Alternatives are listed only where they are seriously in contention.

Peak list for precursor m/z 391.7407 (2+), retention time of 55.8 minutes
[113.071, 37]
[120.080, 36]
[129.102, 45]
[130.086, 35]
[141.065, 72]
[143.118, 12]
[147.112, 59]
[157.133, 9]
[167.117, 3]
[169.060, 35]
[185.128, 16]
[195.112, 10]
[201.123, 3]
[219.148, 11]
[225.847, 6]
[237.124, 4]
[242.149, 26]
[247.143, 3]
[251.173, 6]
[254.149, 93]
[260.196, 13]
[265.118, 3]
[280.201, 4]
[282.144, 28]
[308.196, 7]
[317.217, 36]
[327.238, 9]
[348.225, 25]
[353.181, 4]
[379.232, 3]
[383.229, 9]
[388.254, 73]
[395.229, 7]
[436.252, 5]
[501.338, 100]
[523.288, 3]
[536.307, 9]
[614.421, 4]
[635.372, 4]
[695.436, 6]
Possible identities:
- D(-h2o)ALLAGLK [probable]
Formula: C36H63N9O10; Precursor mass error: -3.8 ppm; Matched intensity: 77%; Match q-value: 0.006; Protein's organism: Homo sapiens; Order taken from the database: D1-A2
Peak annotations:
y1-H2O+ 129.102
y1-NH3+ 130.086
a2+ 141.065
y1+ 147.112
internal AL-CO 157.133
b2+ 169.060
internal AL 185.128
internal LAG 242.149
y5++ 251.173
a3+ 254.149
y2+ 260.196
b3+ 282.144
y3+ 317.217
parent-NH3++ 383.229
y4+ 388.254
b4+ 395.229
y5+ 501.338
b6+ 523.288
y6+ 614.421

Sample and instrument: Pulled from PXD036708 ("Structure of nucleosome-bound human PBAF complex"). Sample organism: Homo sapiens. Sample details: strain: Expi293F; material: purified recombinant PBAF complex bound to acetylated nucleosome; treatment: DSS cross-linking with ADP-BeF3. Peptides were generated by digestion with trypsin. Fragmentation by HCD; spectra measured on Q Exactive.